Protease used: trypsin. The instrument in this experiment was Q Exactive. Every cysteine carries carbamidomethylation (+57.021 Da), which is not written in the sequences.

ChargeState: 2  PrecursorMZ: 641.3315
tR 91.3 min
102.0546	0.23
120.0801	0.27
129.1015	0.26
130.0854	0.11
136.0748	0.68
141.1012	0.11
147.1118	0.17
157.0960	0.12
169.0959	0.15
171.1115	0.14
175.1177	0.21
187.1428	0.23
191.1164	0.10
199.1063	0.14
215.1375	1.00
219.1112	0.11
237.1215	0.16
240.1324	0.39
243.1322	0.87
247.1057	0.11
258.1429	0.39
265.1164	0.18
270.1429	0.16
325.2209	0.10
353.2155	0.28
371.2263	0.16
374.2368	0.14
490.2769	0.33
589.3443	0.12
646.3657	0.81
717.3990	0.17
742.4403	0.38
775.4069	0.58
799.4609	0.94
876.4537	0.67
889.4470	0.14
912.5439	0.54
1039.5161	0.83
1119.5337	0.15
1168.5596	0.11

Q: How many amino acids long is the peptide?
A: It contains 11 residues.

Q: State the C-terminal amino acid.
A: Arginine [R].

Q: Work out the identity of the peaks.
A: y1 +R at 175.1177, y4 +AML at 490.2769, y5 +V at 589.3443, y6 +G at 646.3657, y7 +E at 775.4069, y8 +T at 876.4537, y9 +Y at 1039.5161, y10 +E at 1168.5596, b2 +LE at 243.1322, a2 at 215.1375, int(GV-28) at 129.1015, int(GV) at 157.0960, int(VA) at 171.1115, int(YT-28) at 237.1215, int(YT-18) at 247.1057, int(YT) at 265.1164, immonium E at 102.0546, immonium Y at 136.0748

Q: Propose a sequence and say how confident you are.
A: LEYTEGVAMLR, very strong, 99%

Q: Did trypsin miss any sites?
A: The peptide contains none.

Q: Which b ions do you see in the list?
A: b2.

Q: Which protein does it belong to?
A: Aspartate--tRNA ligase, cytoplasmic (DARS1, A0A671XKG4), residues 376 to 386.

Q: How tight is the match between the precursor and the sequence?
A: With a calculated m/z of 641.3290, the error comes to +3.9 ppm.